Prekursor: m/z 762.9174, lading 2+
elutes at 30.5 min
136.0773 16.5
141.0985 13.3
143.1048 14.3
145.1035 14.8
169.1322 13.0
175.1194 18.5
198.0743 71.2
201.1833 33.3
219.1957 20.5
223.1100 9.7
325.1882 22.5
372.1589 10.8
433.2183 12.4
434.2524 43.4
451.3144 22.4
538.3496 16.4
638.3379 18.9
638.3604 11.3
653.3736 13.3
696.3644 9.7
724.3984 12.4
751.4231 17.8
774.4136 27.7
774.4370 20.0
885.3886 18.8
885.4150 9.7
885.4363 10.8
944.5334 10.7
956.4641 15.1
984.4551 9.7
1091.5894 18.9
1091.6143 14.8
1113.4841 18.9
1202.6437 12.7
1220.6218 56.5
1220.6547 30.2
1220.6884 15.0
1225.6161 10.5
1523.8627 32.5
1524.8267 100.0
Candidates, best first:
1) [iTRAQ8plex]-EFGIPVQFQR (99%)
Elemental formula: C64[13C]7H109N18[15N]O18
Matched intensity: 18%
Backbone bonds with an ion: 5 of 9
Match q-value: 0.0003
Neutral mass: 1523.820 Da
Residues whose order the peaks leave open: P5-Q9
Peak annotations:
136.0773 16.5 "?"
141.0985 13.3 "?"
143.1048 14.3 "?"
145.1035 14.8 "?"
169.1322 13.0 "?"
175.1194 18.5 "y1"
198.0743 71.2 "?"
201.1833 33.3 "?"
219.1957 20.5 "?"
223.1100 9.7 "?"
325.1882 22.5 "?"
372.1589 10.8 "?"
433.2183 12.4 "y3-NH3"
434.2524 43.4 "b1"
451.3144 22.4 "?"
538.3496 16.4 "?"
638.3379 18.9 "b3"
638.3604 11.3 "?"
653.3736 13.3 "?"
696.3644 9.7 "?"
724.3984 12.4 "?"
751.4231 17.8 "b4"
774.4136 27.7 "?"
774.4370 20.0 "y6"
885.3886 18.8 "?"
885.4150 9.7 "?"
885.4363 10.8 "?"
944.5334 10.7 "y8"
956.4641 15.1 "?"
984.4551 9.7 "?"
1091.5894 18.9 "y9"
1091.6143 14.8 "?"
1113.4841 18.9 "?"
1202.6437 12.7 "?"
1220.6218 56.5 "?"
1220.6547 30.2 "?"
1220.6884 15.0 "?"
1225.6161 10.5 "?"
1523.8627 32.5 "?"
1524.8267 100.0 "?"

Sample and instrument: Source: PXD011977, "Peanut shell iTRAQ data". Material from Arachis hypogaea was analysed. The proteins had been digested by trypsin. Data were collected on TripleTOF 5600.